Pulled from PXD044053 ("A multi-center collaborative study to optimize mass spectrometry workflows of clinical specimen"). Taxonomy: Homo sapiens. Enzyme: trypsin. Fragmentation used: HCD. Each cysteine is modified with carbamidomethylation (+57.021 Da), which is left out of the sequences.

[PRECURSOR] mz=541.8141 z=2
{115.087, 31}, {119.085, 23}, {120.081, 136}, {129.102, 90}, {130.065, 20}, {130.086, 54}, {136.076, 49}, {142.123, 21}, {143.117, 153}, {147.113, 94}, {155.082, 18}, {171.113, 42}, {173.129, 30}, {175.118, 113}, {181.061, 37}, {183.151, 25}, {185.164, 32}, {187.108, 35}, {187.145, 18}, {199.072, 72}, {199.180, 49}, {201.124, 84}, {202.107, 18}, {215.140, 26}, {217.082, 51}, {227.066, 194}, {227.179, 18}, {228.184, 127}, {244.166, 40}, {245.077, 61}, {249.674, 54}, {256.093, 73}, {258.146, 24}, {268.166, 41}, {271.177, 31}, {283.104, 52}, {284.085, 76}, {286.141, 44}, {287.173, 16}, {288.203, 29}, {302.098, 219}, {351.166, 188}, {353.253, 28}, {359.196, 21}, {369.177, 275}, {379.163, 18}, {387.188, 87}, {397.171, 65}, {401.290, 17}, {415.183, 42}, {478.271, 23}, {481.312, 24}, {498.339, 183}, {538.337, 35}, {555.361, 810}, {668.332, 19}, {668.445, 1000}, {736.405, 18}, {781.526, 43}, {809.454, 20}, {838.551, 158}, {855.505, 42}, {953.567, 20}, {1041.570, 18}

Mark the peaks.
GI-CO internal at 143.117 | GP internal at 155.082 | GI internal at 171.113 | y1 at 175.118 | a2 at 217.082 | b2-H2O at 227.066 | b2 at 245.077 | LGP internal at 268.166 | y2-NH3 at 271.177 | b3-H2O at 284.085 | DGI internal at 286.141 | y2 at 288.203 | b3 at 302.098 | a4 at 387.188 | b4-H2O at 397.171 | y3 at 401.290 | b4 at 415.183 | y4-NH3 at 481.312 | y4 at 498.339 | y5-NH3 at 538.337 | y5 at 555.361 | y6 at 668.445 | y7 at 781.526 | y8 at 838.551 | y9 at 953.567

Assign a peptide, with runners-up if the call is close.
1. EDGILGPIIR [very strong]

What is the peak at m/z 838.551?
m/z 838.551 is labelled y8, which refers to the last 8 residues (GILGPIIR), charge 1+.

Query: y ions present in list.
y1, y2, y3, y4, y5, y6, y7, y8 and y9.